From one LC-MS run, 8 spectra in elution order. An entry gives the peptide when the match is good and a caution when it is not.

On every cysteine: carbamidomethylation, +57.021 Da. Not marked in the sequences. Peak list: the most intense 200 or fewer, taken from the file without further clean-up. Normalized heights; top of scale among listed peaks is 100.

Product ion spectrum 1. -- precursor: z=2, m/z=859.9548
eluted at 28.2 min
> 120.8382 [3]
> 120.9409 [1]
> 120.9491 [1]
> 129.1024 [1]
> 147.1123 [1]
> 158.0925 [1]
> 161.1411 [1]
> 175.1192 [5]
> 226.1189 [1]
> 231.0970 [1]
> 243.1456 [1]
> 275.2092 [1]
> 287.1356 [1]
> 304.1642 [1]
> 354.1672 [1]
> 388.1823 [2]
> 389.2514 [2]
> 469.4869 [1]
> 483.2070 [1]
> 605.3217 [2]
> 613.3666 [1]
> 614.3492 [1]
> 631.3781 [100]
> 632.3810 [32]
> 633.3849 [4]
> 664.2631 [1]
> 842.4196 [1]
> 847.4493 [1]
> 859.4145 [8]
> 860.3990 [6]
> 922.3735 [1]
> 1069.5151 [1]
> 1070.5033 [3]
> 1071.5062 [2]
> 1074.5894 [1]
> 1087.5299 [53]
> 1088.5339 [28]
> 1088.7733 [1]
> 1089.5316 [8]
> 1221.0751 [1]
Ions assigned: -
Matches: no reliable match

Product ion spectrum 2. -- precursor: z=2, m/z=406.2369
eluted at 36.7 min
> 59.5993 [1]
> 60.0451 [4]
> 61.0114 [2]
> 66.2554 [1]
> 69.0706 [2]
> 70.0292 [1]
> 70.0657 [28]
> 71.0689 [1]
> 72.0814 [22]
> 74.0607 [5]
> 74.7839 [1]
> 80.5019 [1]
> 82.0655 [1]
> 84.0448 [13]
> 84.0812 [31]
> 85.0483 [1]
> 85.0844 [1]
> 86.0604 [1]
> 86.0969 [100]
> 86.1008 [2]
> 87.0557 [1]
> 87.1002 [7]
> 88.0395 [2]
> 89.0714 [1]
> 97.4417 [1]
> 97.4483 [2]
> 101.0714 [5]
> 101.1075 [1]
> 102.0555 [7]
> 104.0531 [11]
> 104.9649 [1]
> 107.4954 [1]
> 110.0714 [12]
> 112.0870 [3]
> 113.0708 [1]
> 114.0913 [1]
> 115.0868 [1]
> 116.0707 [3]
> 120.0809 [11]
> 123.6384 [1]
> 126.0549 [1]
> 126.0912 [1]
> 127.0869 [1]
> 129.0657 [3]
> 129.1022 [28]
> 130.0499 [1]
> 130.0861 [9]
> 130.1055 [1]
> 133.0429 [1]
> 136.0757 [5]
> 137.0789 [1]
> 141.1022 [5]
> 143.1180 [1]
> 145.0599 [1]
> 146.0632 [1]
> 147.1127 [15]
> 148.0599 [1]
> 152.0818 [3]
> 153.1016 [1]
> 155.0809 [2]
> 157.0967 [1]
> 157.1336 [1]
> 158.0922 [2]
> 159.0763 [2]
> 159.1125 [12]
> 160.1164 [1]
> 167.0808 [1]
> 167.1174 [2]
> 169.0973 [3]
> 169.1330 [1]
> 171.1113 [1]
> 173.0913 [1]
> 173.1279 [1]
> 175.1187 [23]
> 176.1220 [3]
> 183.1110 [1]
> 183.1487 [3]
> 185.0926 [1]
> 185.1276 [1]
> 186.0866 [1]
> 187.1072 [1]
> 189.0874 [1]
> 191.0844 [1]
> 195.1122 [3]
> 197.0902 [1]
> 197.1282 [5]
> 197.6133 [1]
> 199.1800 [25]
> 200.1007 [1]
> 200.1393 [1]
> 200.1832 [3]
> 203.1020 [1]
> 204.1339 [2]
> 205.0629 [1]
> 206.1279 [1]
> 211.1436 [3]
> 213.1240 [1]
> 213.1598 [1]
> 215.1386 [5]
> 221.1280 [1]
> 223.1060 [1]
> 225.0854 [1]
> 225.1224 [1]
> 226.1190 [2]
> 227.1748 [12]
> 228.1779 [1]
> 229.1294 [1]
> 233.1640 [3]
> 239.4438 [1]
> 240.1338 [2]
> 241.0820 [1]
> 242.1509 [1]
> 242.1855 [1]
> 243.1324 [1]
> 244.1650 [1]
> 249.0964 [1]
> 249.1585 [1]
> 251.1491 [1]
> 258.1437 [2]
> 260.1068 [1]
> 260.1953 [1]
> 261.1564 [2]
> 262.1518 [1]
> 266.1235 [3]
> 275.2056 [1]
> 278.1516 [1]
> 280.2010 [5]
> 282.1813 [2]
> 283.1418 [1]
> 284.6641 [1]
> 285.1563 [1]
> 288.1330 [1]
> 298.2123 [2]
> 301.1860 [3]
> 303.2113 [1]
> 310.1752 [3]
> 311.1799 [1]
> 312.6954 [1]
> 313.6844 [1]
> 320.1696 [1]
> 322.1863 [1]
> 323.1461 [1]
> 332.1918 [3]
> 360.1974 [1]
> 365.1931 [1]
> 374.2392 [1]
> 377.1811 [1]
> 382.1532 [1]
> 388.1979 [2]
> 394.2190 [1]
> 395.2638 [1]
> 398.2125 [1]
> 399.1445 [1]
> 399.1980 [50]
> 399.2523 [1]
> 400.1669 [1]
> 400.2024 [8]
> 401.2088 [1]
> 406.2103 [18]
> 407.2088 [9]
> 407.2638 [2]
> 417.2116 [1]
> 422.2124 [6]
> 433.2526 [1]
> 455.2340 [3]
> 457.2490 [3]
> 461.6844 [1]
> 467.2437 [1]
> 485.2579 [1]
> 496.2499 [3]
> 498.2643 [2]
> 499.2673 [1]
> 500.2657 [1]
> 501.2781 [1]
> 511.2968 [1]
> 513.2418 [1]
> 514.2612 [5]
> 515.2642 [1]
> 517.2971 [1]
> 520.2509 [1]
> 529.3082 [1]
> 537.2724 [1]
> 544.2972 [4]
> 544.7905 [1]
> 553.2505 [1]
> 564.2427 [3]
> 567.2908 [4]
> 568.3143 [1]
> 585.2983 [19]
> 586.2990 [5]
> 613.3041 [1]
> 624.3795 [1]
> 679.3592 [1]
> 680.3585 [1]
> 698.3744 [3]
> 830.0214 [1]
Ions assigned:
y1 +R 175.1187
y3 +P[Oxidation]E 417.2116
y4 +P 514.2612
y5 +A 585.2983
b2 +II 227.1748
b3 +A 298.2123
b4 +P 395.2638
y1-17 158.0922
y3-18 399.1980
y4-18 496.2499
y5-18 567.2908
b3-18 280.2010
a2 199.1800
int AP-28 141.1022
int IA-28 157.1336
int AP 169.0973
int IA 185.1276
int IAP 282.1813
immonium P 70.0657
immonium E-18 84.0448
immonium L/I 86.0969
immonium E 102.0555
immonium R-17 112.0870
immonium P M+1 71.0689
immonium E-18 M+1 85.0483
immonium L/I M+1 87.1002
y1 M+1 176.1220
a2 M+1 200.1832
b2 M+1 228.1779
y3-18 M+1 400.2024
y3-18 M+2 401.2088
y4 M+1 515.2642
y5 M+1 586.2990
Matches: {"IIAPP[Oxidation]ER": "outside chance, 20%", "IIAP[Oxidation]PER": "outside chance, 15%"}

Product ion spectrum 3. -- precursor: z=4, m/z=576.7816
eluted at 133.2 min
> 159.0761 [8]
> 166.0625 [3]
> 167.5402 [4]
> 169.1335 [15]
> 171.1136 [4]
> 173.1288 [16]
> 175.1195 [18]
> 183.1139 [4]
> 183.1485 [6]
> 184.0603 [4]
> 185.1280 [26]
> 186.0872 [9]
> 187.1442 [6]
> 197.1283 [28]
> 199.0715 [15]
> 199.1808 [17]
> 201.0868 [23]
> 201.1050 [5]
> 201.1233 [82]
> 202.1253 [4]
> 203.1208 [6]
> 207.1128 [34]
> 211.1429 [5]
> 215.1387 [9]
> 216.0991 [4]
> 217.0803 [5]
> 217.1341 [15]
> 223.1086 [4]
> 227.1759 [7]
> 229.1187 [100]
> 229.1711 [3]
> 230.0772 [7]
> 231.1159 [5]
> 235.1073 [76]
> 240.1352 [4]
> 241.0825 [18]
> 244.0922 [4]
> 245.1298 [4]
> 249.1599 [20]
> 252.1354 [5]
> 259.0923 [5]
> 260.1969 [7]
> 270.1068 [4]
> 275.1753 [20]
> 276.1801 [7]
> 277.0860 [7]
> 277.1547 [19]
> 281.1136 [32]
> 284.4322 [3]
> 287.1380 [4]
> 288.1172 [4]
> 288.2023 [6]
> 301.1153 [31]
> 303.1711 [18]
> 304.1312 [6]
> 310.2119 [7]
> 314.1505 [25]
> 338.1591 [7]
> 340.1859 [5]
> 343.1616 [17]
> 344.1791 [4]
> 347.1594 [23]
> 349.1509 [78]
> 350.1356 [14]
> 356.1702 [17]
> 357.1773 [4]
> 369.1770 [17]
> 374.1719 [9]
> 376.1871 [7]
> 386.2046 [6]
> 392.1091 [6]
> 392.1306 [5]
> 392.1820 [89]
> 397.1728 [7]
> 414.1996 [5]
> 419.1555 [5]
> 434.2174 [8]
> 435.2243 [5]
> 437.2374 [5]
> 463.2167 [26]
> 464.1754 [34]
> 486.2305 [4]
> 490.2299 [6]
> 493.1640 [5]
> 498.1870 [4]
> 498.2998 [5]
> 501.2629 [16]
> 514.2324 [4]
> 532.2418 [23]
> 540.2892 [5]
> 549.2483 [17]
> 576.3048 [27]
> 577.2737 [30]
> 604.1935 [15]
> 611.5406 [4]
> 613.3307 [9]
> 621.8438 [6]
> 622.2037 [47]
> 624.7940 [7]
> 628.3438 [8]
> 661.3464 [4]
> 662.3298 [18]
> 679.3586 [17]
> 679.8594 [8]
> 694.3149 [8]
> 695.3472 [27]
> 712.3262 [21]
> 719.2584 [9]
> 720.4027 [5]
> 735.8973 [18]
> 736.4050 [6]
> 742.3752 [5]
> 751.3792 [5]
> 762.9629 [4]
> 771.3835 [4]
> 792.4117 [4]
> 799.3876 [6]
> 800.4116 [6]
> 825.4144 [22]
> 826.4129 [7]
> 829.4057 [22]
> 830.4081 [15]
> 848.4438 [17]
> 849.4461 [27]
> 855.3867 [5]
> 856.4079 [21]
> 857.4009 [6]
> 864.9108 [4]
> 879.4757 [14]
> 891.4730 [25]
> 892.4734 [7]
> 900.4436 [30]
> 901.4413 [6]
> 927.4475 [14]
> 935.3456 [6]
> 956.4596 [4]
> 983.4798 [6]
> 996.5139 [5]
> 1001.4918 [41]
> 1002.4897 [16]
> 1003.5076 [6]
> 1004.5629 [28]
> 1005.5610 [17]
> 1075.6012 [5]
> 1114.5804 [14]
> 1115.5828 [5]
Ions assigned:
y1 +R 175.1195
y3 +CV 434.2174
y4 +D 549.2483
y5 +I 662.3298
y6 +H 799.3876
y7 +G 856.4079
y8 +A 927.4475
y11(2+) +ASY 624.7940
b7 712.3262
b8 +L 825.4144
b9 +M 956.4596
b7-18 694.3149
b8 M+1 826.4129
Matches: {"DSHGTTLLMVASYAGHIDCVR via the M+1 peak": "probable, 90%"}
Explained intensity: 8%
Cleavages seen: 11 of 20
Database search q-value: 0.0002

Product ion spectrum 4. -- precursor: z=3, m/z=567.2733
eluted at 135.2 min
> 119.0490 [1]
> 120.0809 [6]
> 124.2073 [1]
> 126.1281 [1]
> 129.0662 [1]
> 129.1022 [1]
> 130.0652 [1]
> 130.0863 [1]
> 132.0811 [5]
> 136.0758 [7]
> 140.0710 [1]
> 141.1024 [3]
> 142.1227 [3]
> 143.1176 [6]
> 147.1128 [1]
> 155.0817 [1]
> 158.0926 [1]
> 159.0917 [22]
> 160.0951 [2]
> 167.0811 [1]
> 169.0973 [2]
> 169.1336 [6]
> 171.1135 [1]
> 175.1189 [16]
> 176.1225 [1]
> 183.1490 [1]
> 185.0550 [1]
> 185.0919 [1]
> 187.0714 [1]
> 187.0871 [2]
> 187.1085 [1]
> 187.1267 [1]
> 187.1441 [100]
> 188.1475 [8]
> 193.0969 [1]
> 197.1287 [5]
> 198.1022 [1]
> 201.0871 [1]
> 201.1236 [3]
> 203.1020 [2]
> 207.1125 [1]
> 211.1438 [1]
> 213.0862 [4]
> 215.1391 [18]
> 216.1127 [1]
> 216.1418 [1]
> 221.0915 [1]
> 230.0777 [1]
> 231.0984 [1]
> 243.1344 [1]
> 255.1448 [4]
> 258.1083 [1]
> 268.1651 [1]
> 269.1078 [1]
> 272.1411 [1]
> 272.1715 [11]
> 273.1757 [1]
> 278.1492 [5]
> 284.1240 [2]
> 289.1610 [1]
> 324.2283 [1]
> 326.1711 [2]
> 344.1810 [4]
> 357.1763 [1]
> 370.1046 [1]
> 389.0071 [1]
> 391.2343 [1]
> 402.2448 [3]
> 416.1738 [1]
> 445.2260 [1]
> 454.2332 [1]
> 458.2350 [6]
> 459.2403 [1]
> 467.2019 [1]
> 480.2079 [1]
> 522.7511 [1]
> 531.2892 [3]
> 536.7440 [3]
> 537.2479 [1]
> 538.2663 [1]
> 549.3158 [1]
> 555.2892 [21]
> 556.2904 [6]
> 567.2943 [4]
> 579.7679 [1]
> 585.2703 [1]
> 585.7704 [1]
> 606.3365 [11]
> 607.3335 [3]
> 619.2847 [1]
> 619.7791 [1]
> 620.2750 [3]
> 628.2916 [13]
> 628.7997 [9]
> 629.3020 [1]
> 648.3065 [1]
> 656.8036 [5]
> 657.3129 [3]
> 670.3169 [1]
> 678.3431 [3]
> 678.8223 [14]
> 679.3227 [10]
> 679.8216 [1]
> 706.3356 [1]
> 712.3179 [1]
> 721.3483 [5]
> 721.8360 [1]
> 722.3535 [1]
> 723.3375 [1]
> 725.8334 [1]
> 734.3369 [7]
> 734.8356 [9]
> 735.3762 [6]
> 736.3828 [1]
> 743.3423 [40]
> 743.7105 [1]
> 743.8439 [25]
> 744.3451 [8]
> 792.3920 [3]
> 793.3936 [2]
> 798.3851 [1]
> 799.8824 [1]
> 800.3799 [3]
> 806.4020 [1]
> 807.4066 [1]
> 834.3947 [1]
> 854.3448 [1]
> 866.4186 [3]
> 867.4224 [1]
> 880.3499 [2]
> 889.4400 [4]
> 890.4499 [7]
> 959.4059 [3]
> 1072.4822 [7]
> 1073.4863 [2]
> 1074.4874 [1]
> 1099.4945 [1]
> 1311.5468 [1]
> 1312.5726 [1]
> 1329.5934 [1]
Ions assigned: -
Matches: no peptide assigned

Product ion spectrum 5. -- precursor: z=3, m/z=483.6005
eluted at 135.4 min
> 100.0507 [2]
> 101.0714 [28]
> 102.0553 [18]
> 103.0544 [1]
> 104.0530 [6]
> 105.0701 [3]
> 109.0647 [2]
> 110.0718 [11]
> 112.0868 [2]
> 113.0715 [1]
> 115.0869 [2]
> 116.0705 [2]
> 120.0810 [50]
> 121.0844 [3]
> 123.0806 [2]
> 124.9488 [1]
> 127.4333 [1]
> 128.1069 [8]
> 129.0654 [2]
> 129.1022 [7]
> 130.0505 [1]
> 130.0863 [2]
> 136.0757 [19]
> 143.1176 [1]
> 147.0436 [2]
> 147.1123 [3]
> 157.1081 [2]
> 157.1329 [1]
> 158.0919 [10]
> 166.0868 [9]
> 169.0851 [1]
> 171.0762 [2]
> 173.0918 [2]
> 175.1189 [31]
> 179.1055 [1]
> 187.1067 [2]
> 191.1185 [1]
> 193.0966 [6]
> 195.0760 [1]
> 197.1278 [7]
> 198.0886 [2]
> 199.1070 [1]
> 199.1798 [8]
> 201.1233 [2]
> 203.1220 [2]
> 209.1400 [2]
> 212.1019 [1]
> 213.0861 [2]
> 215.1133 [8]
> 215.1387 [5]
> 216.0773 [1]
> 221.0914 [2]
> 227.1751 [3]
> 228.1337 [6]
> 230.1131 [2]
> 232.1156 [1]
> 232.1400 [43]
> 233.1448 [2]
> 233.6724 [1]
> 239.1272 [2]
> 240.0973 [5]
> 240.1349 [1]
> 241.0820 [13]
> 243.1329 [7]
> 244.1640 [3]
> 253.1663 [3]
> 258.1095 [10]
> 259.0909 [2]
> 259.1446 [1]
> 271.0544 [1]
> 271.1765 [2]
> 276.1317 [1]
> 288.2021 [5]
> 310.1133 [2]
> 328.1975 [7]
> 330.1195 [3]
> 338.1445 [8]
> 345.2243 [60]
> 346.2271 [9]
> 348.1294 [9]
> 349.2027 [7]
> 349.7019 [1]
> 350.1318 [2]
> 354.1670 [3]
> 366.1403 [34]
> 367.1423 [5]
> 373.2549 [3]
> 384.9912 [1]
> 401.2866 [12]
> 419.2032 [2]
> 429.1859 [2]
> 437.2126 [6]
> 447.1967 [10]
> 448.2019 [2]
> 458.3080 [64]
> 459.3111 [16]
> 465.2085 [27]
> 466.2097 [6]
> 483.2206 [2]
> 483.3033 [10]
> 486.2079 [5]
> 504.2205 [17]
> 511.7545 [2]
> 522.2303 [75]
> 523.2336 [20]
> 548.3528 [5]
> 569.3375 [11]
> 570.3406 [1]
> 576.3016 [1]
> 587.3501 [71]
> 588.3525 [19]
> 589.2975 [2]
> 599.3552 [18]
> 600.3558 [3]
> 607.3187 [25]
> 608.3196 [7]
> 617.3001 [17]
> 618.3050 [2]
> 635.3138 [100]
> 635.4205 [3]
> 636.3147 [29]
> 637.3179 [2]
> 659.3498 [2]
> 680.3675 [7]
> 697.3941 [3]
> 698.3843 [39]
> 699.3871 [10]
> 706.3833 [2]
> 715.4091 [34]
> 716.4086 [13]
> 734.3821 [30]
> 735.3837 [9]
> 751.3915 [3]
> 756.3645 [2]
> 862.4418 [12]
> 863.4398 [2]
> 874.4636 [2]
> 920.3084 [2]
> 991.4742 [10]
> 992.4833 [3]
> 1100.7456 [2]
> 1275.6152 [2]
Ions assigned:
y1 +R 175.1189
y2 +G 232.1400
y3 +L 345.2243
y4 +L 458.3080
y5 +E 587.3501
y6 +Q 715.4091
b3 +[Acetyl]-EGH 366.1403
b4 +V 465.2085
b5 +G 522.2303
b6 +L 635.3138
b7 +V 734.3821
b8 +Q 862.4418
b9 +E 991.4742
y1-18 157.1081
y1-17 158.0919
y2-17 215.1133
y3-17 328.1975
y5-18 569.3375
y6-18 697.3941
y6-17 698.3843
y6-18(2+) 349.2027
b3-18 348.1294
b4-18 447.1967
b5-18 504.2205
b6-18 617.3001
a3 338.1445
a4 437.2126
a6 607.3187
a7 706.3833
int LL-28 199.1798
int EL-28 215.1387
int LL 227.1751
int VQ 228.1337
int QE-28 230.1131
int QE-18 240.0973
int EL 243.1329
int QE 258.1095
immonium Q 101.0714
immonium E 102.0553
immonium H 110.0718
immonium R-17 112.0868
y2 M+1 233.1448
y3 M+1 346.2271
y6-18(2+) M+1 349.7019
b3 M+1 367.1423
b4-18 M+1 448.2019
y4 M+1 459.3111
b4 M+1 466.2097
b5 M+1 523.2336
y5-18 M+1 570.3406
y5 M+1 588.3525
a6 M+1 608.3196
b6-18 M+1 618.3050
b6 M+1 636.3147
b6 M+2 637.3179
y6-17 M+1 699.3871
y6 M+1 716.4086
b7 M+1 735.3837
b8 M+1 863.4398
b9 M+1 992.4833
Matches: {"[Acetyl]-EGHVGLVQELLGR": "probable, 90%"}
Error: +0.9 ppm
Explained intensity: 77%
Cleavages seen: 10 of 12
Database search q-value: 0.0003

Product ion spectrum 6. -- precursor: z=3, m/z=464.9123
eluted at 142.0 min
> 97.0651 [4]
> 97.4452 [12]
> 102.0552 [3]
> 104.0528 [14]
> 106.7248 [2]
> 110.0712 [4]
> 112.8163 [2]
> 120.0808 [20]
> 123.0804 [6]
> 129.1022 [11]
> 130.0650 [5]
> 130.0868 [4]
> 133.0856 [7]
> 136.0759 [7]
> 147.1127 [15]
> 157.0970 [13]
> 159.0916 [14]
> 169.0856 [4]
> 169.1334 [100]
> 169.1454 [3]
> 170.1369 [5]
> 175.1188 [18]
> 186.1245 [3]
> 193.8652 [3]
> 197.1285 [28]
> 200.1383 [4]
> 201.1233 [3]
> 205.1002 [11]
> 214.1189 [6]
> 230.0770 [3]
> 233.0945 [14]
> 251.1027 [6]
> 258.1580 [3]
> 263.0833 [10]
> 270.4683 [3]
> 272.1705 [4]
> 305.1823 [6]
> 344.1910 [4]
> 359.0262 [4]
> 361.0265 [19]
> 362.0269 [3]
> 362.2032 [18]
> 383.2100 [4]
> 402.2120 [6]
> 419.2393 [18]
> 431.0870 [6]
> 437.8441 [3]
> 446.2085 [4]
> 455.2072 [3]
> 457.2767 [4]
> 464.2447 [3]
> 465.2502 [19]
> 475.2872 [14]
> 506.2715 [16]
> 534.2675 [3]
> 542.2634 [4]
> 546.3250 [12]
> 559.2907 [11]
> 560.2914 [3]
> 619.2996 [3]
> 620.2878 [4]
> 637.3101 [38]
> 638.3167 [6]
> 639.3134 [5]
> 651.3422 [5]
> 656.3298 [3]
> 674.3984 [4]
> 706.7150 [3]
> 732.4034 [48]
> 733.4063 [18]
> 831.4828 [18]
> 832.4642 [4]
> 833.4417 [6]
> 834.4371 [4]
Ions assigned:
y1 +R 175.1188
y3 +PF 419.2393
y4 +S 506.2715
y5 +M 637.3101
y7 +PV 833.4417
b2 +TM 233.0945
b4 +VN 446.2085
b5 +L 559.2907
y3-17 402.2120
y5-18 619.2996
y5-17 620.2878
b5-17 542.2634
a2 205.1002
immonium M 104.0528
immonium F 120.0808
b5 M+1 560.2914
y5 M+1 638.3167
Matches: {"TMVNLPVMSPFR via the M+1 peak": "secure, 99%"}
Explained intensity: 27%
Cleavages seen: 7 of 11
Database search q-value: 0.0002

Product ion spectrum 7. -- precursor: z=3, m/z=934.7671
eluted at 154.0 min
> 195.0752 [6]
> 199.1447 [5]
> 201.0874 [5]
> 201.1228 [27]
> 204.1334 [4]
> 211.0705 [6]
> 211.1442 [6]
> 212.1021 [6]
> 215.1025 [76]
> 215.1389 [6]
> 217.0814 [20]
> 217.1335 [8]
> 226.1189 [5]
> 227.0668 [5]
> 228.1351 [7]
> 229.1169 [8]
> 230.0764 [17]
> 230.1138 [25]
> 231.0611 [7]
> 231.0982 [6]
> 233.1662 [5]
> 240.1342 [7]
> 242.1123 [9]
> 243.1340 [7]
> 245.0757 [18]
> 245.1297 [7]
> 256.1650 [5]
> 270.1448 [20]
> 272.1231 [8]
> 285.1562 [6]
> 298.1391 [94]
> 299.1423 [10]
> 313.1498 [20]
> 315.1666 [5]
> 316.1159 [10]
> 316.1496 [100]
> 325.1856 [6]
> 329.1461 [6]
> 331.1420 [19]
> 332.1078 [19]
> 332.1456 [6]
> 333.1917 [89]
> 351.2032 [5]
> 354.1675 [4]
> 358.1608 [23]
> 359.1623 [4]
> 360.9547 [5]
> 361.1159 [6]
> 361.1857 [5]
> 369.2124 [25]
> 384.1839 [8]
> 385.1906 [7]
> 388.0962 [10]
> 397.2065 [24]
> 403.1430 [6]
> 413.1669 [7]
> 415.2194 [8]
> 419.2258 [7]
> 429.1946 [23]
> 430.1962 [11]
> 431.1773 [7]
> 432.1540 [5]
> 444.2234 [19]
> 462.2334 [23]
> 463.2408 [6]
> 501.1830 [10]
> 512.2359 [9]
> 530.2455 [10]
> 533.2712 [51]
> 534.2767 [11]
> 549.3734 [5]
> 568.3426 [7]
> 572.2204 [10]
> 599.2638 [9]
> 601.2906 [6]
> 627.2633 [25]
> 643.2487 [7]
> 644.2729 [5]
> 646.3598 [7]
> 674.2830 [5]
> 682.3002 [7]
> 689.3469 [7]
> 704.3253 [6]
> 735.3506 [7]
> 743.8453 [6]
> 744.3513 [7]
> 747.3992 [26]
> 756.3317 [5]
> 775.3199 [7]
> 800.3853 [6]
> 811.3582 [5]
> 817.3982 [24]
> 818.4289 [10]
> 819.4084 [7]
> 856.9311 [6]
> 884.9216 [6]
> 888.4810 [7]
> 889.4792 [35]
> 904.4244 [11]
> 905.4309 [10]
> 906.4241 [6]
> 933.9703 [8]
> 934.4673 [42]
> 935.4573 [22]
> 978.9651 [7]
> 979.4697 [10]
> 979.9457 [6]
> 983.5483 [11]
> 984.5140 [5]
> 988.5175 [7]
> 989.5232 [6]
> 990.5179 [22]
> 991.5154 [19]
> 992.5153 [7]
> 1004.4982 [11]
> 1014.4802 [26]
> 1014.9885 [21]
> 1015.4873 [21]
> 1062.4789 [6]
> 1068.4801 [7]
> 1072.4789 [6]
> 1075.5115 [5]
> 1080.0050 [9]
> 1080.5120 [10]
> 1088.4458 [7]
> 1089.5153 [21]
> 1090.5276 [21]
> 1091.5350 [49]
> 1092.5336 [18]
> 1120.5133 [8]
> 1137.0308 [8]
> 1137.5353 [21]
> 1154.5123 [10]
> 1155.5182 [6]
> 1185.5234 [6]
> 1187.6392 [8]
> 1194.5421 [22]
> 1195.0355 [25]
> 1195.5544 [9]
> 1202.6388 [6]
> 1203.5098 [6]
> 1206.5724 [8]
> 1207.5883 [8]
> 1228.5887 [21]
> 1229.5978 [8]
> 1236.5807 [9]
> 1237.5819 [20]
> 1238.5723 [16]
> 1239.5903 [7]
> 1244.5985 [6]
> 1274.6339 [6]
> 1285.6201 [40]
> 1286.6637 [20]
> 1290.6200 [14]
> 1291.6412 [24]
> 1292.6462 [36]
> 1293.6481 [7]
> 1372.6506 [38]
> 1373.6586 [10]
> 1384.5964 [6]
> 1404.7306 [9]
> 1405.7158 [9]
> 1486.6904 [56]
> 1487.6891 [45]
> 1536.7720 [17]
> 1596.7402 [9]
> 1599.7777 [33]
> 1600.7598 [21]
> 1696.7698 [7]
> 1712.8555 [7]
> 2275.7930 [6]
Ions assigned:
y2 +WK 333.1917
y3 +E 462.2334
y4 +A 533.2712
y5 +I 646.3598
y6 +T 747.3992
y7 +A 818.4289
y8 +A 889.4792
y9 +D 1004.4982
y10 +S 1091.5350
y11 +H 1228.5887
y12 +G 1285.6201
y13 +S 1372.6506
y14 +N 1486.6904
y14(2+) 743.8453
y15 +I 1599.7777
y15(2+) 800.3853
y16 +L 1712.8555
y16(2+) 856.9311
y18(2+) +DE 978.9651
y19(2+) +A 1014.4802
y20(2+) +M 1080.0050
y21(2+) +N 1137.0308
y22(2+) +N[Deamidated] 1194.5421
b2 +VD 215.1025
b3 +T 316.1496
b4 +V 415.2194
b5 +N[Deamidated] 530.2455
b7 +NM 775.3199
b11 1203.5098
y3-18 444.2234
y5-17(2+) 315.1666
b3-18 298.1391
b4-18 397.2065
b5-18 512.2359
b6-17 627.2633
b11-18 1185.5234
int AE 201.0874
int TV 201.1228
int TI 215.1389
int DT 217.0814
int DE-18 227.0668
int IN 228.1351
int N[Deamidated]N 230.0764
int EL 243.1340
int DE 245.0757
int ADE 316.1159
int VN[Deamidated]N 329.1461
int DEL 358.1608
int N[Deamidated]NM 361.1159
int ADEL 429.1946
int TVN[Deamidated]N 430.1962
int DTVN[Deamidated] 431.1773
int N[Deamidated]NMA 432.1540
b3-18 M+1 299.1423
int DEL M+1 359.1623
y3 M+1 463.2408
y4 M+1 534.2767
y14(2+) M+1 744.3513
y18(2+) M+1 979.4697
y19(2+) M+1 1014.9885
y19(2+) M+2 1015.4873
y20(2+) M+1 1080.5120
y10 M+1 1092.5336
y22(2+) M+1 1195.0355
y11 M+1 1229.5978
y13 M+1 1373.6586
y14 M+1 1487.6891
Matches: {"VDTVN[Deamidated]NMADELINSGHSDAATIAEWK": "probable, 90%", "VDTVNN[Deamidated]MADELINSGHSDAATIAEWK": "outside chance, 5%"}
Error: -0.7 ppm
Explained intensity: 57%
Cleavages seen: 22 of 25
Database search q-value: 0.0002

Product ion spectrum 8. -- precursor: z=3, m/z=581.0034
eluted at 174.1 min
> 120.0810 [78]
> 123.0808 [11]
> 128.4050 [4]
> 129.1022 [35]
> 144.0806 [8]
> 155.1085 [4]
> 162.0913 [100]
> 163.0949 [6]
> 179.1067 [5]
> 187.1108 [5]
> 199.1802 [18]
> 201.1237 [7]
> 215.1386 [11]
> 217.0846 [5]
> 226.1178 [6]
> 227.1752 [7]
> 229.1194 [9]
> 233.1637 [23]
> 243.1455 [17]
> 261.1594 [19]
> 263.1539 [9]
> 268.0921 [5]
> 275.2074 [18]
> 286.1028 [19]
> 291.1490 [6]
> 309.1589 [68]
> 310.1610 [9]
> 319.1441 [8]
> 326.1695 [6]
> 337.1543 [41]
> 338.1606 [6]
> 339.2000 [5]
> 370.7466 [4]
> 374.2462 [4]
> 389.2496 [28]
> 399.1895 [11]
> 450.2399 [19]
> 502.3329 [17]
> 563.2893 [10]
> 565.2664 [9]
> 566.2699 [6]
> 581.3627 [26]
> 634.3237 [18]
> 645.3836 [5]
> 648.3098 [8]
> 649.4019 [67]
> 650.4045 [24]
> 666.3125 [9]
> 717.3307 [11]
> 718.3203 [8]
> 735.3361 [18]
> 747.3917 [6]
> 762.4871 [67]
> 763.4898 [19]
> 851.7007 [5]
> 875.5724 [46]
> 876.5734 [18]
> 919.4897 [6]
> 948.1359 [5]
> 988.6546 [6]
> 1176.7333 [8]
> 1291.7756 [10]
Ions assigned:
y2 +KK 275.2074
y3 +N 389.2496
y4 +L 502.3329
y5 +F 649.4019
y6 +L 762.4871
y7 +I 875.5724
y8 +I 988.6546
y10 +TS 1176.7333
b2 +[Acetyl]-FF 337.1543
b3 +I 450.2399
b4 +D 565.2664
b5 +T 666.3125
y1-18 129.1022
b2-18 319.1441
b6-18 735.3361
a1 162.0913
a2 309.1589
int II-28 199.1802
int SI 201.1237
int II 227.1752
int ID 229.1194
int FI-28 233.1637
int NK 243.1455
int FI 261.1594
int ILF 374.2462
immonium F 120.0810
a1 M+1 163.0949
a2 M+1 310.1610
b2 M+1 338.1606
b4 M+1 566.2699
y5 M+1 650.4045
y6 M+1 763.4898
y7 M+1 876.5734
Matches: {"[Acetyl]-FFIDTSIILFLNKK": "probable, 90%"}
Error: +1.2 ppm
Explained intensity: 77%
Cleavages seen: 11 of 13
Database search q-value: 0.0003

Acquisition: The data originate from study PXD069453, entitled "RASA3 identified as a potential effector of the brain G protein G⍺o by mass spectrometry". The specimen is from Mus musculus. Sample conditions: material: whole brain lysate immunoprecipitate; treatment: anti-Gαo IP, GDP; dose: 100 µM nucleotide; extract: gel plug in-gel tryptic digest. Enzyme: trypsin. Fragmentation: HCD; instrument: Q Exactive Plus.